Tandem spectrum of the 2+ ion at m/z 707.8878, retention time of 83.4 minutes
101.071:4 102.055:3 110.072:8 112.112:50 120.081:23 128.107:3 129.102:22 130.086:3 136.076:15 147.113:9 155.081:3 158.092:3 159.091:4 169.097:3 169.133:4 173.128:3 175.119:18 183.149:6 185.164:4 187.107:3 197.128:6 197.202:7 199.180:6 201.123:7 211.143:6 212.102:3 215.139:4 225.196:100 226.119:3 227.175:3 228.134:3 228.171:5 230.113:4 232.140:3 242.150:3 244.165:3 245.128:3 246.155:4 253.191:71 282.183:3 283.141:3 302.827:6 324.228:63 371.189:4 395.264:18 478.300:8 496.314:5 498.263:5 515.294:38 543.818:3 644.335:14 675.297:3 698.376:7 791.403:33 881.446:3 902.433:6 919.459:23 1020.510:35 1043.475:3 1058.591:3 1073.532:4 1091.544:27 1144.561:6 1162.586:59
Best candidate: [+26.0157]-ILAATQFEPTAAR
Confidence: favoured, 80%
Not ruled out: n/a
Ion assignments: {"101.071": "Imm-Q", "102.055": "Imm-E", "112.112": "a1", "120.081": "Imm-F", "158.092": "y1-NH3", "175.119": "y1", "212.102": "internal-TQ-H2O", "225.196": "a2", "230.113": "internal-TQ", "246.155": "y2", "253.191": "b2", "324.228": "b3", "395.264": "b4", "478.300": "b5-H2O", "496.314": "b5", "498.263": "y5-NH3", "515.294": "y5", "644.335": "y6", "791.403": "y7", "902.433": "y8-NH3", "919.459": "y8", "1020.510": "y9", "1073.532": "y10-H2O", "1091.544": "y10", "1162.586": "y11"}

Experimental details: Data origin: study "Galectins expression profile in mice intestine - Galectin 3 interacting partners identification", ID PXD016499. Source organism: Mus musculus. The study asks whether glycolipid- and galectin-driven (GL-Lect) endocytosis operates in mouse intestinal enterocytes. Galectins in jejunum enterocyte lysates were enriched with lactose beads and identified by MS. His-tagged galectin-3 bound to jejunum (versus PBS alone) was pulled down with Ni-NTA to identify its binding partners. Peptides were generated by digestion with trypsin. Fragmentation used: HCD.